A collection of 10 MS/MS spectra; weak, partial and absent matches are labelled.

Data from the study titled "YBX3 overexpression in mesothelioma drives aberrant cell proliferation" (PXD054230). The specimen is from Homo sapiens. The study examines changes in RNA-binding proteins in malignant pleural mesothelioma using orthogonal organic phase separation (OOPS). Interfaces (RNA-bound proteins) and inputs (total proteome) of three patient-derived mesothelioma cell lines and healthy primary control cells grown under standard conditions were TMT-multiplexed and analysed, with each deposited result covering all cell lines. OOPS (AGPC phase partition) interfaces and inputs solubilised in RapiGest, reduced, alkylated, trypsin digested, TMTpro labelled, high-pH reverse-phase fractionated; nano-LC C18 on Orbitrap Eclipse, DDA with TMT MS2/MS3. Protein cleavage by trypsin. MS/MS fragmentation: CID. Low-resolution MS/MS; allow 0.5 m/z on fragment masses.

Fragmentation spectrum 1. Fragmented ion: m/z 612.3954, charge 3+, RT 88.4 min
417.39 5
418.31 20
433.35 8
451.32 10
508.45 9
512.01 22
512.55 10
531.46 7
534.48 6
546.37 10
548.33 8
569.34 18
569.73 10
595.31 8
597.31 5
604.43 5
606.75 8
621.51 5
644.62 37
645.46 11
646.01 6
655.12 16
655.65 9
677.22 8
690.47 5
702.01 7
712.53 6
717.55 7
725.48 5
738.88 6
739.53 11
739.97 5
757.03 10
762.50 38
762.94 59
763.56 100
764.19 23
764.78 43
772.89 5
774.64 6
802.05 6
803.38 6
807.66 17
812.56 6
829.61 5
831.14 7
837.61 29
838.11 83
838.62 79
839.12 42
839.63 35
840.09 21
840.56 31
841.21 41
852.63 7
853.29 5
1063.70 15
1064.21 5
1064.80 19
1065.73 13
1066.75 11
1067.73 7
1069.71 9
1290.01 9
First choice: (+304.21)-QLPLVK(+304.21)PYLR [75%]
Explained peaks: y3+ 451.32 | b2+ 546.37 | y4+ 548.33 | b6++ 644.62 | y9++ 702.01 | b4-NH3+ 739.53 | b8++ 774.64 | b9++ 831.14 | b5-H2O+ 837.61 | y8+ 1290.01

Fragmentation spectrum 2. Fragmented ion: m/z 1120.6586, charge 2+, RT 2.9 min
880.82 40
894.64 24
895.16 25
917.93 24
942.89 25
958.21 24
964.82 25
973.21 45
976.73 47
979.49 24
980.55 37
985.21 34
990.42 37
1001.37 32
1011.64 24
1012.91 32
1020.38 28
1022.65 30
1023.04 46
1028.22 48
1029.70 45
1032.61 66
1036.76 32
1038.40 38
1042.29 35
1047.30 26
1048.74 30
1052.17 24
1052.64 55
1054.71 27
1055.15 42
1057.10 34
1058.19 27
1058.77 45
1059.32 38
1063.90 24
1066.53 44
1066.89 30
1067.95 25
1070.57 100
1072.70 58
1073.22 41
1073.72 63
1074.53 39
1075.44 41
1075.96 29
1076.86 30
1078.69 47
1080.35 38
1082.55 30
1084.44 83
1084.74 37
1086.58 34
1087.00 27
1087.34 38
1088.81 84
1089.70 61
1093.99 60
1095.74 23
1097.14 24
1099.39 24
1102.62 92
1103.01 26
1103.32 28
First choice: no reliable match

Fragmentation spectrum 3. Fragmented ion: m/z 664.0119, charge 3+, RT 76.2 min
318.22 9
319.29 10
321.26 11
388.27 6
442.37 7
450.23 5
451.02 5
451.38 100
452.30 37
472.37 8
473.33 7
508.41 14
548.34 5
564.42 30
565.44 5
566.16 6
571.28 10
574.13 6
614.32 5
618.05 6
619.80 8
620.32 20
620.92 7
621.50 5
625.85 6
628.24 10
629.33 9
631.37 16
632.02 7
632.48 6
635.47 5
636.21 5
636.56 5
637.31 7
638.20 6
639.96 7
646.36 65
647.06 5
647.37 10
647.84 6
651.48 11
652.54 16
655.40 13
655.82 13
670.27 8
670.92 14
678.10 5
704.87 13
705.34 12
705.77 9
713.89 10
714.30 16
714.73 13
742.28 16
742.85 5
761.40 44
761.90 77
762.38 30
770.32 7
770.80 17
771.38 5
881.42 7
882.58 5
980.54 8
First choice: (+304.21)-NFGEEVDDESLK(+304.21) [90%]
Cleavages seen: 6 of 11
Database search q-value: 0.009
Explained peaks: y1+ 451.38 | y1+ M+1 452.30 | y2+ 564.42 | y2+ M+1 565.44 | y8++ 620.32 | y3+ 651.48 | b10++ 714.30 | b11-H2O++ 761.40 | b11++ 770.80 | b5+ 881.42 | b6+ 980.54

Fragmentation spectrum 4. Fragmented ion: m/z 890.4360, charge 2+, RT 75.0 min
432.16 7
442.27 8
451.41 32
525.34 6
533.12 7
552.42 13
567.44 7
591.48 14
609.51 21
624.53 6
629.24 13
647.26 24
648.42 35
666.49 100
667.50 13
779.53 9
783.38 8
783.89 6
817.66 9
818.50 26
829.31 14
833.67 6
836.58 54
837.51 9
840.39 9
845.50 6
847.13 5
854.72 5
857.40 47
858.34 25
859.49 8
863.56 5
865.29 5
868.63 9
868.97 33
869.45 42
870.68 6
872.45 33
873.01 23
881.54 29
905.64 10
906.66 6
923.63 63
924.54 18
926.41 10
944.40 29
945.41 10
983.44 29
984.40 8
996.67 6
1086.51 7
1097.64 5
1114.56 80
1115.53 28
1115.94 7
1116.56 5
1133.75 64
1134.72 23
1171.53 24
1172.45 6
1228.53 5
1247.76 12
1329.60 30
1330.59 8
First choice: unassigned

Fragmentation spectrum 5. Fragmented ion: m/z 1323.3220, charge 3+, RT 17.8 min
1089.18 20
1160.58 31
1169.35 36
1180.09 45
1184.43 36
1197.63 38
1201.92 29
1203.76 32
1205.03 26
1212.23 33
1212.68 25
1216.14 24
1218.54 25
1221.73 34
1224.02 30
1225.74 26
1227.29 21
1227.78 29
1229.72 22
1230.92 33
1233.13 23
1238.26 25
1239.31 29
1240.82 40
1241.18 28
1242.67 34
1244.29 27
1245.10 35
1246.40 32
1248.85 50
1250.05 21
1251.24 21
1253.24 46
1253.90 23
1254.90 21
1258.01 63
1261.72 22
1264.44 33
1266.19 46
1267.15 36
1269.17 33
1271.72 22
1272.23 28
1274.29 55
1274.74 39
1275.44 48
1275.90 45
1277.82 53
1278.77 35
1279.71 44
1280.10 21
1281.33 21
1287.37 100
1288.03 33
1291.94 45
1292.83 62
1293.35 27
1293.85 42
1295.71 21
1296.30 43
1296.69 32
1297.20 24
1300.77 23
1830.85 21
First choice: not identified

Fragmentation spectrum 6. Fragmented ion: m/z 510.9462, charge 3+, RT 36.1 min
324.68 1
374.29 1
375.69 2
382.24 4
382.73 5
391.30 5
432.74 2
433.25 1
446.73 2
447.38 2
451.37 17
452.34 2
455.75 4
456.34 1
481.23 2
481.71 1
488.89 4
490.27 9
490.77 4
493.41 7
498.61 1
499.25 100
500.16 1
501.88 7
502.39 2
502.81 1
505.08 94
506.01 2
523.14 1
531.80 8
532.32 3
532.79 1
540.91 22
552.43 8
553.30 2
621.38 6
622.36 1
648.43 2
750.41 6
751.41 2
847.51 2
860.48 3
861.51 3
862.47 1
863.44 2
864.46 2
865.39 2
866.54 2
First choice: (+304.21)-M(+15.99)AEEEVAK(+304.21) [35%] / (+304.21)-EAM(+15.99)EELGK(+304.21) [10%]
Explained peaks, taking the likeliest candidate: b4++ 391.30 | y1+ 451.37 | b5++ 455.75 | y3+ 621.38 | y3+ M+1 622.36 | y4+ 750.41 | y4+ M+1 751.41 | y5-H2O+ 861.51 | y5-H2O+ M+1 862.47

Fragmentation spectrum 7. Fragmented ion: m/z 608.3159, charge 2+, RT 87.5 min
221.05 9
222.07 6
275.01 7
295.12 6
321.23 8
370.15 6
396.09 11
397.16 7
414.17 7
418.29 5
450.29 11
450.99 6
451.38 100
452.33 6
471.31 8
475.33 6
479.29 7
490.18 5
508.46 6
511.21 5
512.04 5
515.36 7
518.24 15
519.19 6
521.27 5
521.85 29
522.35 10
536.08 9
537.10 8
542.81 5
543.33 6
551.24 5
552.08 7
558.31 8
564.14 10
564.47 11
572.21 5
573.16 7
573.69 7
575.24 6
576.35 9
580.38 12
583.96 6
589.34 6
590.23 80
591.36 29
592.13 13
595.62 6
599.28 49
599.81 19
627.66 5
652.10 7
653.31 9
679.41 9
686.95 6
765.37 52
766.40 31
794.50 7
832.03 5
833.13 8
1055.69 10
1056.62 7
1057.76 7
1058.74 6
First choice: (+42.01)-MTFDDLK(+304.21) [80%]
Explained peaks: y1+ 451.38 | y1+ M+1 452.33 | y5++ 471.31 | y6++ 521.85 | y2+ 564.47 | p-H2O++ 599.28 | y3+ 679.41 | b6+ 765.37 | b6+ M+1 766.40 | y4+ 794.50

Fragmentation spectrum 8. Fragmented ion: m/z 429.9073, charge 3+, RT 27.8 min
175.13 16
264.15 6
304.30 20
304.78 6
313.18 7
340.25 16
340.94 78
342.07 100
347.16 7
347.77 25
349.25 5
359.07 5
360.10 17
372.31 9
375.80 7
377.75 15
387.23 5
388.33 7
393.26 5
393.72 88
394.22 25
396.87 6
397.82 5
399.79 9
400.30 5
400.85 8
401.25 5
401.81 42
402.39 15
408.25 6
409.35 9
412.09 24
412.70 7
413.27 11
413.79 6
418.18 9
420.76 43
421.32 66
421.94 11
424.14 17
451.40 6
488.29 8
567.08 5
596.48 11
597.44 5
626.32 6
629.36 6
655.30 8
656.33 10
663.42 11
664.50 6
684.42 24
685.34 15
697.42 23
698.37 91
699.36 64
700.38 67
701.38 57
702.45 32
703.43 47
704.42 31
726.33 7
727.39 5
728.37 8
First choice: no reliable match

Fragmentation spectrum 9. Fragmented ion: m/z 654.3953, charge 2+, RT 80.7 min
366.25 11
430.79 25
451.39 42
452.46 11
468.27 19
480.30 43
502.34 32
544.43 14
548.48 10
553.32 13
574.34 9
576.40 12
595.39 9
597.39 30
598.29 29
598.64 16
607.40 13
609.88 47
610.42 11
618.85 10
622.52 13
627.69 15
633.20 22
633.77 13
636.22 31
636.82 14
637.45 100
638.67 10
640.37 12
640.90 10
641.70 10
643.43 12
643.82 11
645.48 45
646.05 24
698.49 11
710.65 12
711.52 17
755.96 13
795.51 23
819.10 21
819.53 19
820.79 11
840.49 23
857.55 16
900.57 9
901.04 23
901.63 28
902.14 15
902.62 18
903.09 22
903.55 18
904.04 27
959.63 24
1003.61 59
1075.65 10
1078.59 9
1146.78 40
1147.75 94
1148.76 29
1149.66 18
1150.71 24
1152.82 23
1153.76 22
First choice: no peptide assigned

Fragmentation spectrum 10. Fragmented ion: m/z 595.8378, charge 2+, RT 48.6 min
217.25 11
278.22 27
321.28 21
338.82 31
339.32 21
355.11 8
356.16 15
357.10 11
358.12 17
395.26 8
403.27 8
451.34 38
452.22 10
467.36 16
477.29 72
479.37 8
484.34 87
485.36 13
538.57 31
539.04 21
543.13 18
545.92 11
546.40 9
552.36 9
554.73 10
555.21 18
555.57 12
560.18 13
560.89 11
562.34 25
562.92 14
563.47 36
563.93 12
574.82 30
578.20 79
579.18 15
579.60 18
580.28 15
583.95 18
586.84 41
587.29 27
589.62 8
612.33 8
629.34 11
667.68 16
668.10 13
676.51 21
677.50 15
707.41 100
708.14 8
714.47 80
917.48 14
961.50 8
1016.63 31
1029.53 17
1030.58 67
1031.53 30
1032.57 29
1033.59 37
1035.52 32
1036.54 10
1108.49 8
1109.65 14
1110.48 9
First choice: (+304.21)-GDTEPLVR [55%]
Explained peaks: y4-NH3+ 467.36 | b2+ 477.29 | y4+ 484.34 | y4+ M+1 485.36 | b3+ 578.20 | b3+ M+1 579.18 | p-H2O++ 586.84 | b4+ 707.41 | y6+ 714.47 | b6+ 917.48 | b7+ 1016.63